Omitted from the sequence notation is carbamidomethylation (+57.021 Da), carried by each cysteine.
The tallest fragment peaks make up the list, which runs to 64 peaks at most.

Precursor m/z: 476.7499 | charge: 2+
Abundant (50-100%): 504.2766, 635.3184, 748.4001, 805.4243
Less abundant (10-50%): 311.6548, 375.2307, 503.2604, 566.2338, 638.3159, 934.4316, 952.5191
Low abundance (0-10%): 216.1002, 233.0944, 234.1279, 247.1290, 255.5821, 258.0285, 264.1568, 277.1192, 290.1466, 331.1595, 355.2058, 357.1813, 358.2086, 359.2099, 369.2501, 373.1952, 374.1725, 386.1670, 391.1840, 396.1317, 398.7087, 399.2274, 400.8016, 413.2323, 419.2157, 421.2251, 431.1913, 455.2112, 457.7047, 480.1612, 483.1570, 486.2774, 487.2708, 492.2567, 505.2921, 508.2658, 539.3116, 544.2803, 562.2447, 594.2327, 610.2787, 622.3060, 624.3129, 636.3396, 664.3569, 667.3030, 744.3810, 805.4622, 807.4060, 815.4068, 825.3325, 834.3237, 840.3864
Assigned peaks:
mz,ion
375.23,y3
504.28,y4
635.32,y5
748.40,y6
805.42,y7
358.21,y3-NH3
374.17,internal LME
Call: FGLMEISR
P(correct): 0.99
Modifications: none
Formula: C42H69N11O12S
Calculated monoisotopic mass: 951.4848 Da
Error: +0.5 ppm
Backbone bonds with an ion: 5 of 7
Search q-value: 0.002
Source protein: Ribonuclease E (rne, A0A0H3CAR6)
Protein positions: 439-446
Protein's organism: Caulobacter vibrioides
Neutral mass: 951.485 Da
Termini: one end was not made by the enzyme

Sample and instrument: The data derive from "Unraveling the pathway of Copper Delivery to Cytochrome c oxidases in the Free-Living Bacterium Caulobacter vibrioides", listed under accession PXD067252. The biological material was derived from Caulobacter vibrioides NA1000. Sample details: strain: NA1000; material: whole cells. Protease for the digest: trypsin. The data come from timsTOF Pro.